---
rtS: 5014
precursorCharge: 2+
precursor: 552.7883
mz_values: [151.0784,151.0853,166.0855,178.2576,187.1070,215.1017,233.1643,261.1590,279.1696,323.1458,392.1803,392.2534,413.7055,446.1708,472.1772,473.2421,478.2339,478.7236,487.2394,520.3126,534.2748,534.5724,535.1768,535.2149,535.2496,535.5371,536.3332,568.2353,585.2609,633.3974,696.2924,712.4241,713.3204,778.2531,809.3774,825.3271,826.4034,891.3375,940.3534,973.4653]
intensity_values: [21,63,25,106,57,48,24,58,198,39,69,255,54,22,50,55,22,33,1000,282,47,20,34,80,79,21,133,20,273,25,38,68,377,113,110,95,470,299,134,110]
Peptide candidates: {"NQDNLQLFL": 0.99}
PTMs: none; Formula: C49H77N13O16; Error: +0.8 ppm; Matched intensity: 45%; Bonds covered: 5 of 8; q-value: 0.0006; Organism: Homo sapiens; Precursor neutral mass: 1103.562 Da
Peak assignments: y2-H2O+ 261.1590 | y2+ 279.1696 | y3+ 392.2534 | b4+ 472.1772 | y4+ 520.3126 | b5-NH3+ 568.2353 | b5+ 585.2609 | y5+ 633.3974 | b6-NH3+ 696.2924 | b6+ 713.3204 | b7-NH3+ 809.3774 | b7+ 826.4034 | b8+ 973.4653

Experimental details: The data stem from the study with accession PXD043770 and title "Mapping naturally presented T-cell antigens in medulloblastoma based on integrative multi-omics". The biological material was derived from Homo sapiens. The sample: material: brain tumor tissue; clinical group: medulloblastoma; extract: HLA class I immunoprecipitation (W6/32). The peptides under study were measured in the absence of a protease digestion step. The spectra come from Orbitrap Fusion Lumos, and fragmentation was by CID.